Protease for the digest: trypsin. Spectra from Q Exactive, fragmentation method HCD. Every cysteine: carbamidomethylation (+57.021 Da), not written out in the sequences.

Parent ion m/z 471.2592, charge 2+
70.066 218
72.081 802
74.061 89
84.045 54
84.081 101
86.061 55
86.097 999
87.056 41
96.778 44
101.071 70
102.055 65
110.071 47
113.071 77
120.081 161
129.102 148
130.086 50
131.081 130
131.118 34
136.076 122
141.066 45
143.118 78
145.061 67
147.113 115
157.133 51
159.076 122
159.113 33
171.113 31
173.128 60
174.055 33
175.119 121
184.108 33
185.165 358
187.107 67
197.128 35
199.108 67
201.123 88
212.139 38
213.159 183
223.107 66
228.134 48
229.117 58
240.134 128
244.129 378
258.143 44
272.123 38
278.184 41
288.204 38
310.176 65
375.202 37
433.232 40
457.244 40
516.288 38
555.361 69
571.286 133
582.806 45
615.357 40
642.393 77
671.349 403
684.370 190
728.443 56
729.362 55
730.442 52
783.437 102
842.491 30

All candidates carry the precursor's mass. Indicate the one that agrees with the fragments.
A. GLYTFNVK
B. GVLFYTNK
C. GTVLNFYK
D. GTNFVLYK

Answer: C

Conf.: 99%
Assigned peaks: 72.081: immonium V, 74.061: immonium T, 84.081: immonium K-NH3, 86.097: immonium L/I, 87.056: immonium N, 120.081: immonium F, 129.102: y1-H2O, 130.086: y1-NH3, 131.081: a2, 136.076: immonium Y, 141.066: b2-H2O, 147.113: y1, 159.076: b2, 173.128: internal-TV-CO, 185.165: internal-VL-CO, 201.123: internal-TV, 213.159: internal-VL, 228.134: internal-LN, 240.134: b3-H2O, 258.143: b3, 310.176: y2, 375.202: internal-LNF, 457.244: y3, 571.286: y4, 684.370: y5, 783.437: y6